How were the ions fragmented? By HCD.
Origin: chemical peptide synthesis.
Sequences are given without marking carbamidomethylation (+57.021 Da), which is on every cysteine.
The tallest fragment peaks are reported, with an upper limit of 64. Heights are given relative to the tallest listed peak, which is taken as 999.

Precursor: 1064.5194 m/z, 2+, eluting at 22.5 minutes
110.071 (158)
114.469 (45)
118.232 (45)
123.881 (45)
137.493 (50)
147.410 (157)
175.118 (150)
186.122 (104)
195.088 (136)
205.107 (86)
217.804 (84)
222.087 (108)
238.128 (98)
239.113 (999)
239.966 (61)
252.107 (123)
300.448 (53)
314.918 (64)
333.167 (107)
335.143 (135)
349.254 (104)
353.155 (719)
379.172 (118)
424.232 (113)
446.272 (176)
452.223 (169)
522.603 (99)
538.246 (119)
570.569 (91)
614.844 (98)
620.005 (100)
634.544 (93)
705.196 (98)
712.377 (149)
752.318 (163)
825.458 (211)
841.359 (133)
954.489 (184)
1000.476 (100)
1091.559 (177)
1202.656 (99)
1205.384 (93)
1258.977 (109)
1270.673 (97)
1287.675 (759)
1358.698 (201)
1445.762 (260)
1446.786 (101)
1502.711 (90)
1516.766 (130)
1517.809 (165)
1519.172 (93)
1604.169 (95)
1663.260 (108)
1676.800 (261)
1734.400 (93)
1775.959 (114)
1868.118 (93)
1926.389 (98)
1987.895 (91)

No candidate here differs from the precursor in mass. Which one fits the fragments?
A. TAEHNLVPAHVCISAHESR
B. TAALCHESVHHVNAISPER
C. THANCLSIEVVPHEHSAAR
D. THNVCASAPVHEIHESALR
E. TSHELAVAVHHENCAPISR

THNVCASAPVHEIHESALR (D).

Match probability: 0.99
Explained peaks: 175.12 (y1 +R) | 446.27 (y4 +SAL) | 712.38 (y6 +HE) | 825.46 (y7 +I) | 954.49 (y8 +E) | 1091.56 (y9 +H) | 1287.68 (y11 +PV) | 1358.70 (y12 +A) | 1445.76 (y13 +S) | 1516.77 (y14 +A) | 1676.80 (y15 +C) | 239.11 (b2 +TH) | 353.16 (b3 +N) | 452.22 (b4 +V) | 841.36 (b8) | 1270.67 (y11-NH3) | 335.14 (b3-H2O) | 752.32 (b7-H2O) | 252.11 (int. HN) | 110.07 (H immonium)